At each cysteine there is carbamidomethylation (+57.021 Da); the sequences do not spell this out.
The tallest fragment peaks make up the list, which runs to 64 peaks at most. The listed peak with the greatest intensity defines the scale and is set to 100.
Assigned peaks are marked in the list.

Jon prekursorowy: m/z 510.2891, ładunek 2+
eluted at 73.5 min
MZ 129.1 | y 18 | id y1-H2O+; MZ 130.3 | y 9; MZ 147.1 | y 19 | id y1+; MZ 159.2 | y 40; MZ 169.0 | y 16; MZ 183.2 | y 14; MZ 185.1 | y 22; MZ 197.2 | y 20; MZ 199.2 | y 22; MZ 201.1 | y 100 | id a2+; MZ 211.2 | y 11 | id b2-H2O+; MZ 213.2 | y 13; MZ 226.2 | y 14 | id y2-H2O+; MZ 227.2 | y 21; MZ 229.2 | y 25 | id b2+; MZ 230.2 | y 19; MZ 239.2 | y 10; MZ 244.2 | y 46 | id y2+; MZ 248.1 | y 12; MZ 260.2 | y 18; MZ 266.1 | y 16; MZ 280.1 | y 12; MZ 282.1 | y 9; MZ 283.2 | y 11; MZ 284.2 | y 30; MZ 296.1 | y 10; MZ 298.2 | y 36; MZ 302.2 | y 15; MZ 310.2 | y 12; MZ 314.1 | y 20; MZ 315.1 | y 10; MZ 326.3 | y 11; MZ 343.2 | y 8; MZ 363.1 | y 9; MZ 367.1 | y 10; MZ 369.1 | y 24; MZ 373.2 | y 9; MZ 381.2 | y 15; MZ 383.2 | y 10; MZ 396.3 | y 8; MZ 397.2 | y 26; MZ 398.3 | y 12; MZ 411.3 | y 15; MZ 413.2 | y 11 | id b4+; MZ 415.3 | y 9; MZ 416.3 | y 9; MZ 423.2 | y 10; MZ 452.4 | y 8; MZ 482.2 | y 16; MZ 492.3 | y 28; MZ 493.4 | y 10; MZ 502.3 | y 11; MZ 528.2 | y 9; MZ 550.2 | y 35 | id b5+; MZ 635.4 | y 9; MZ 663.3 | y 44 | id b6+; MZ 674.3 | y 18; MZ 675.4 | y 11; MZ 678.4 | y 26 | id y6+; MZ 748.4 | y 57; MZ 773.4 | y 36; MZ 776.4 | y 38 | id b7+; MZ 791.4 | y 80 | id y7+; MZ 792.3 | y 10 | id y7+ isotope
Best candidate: DILADLIPK and a sodium ion in place of a proton (+21.982 Da), position not fixed by the fragments
Match confidence: good

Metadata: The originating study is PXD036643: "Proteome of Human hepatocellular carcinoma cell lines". The origin of the sample is Homo sapiens. Experimental condition: run type: fraction series; strain: HCCLM3; material: cultured cells; health: hepatocellular carcinoma; medium: DMEM with 10% fetal bovine serum; extract: whole-cell lysate tryptic peptides, high-pH reversed-phase fractionated; fraction: 5. Protease for the digest: trypsin. The instrument was Q Exactive HF, and the fragmentation method was HCD. MS2 resolution: low (0.5 m/z tolerance).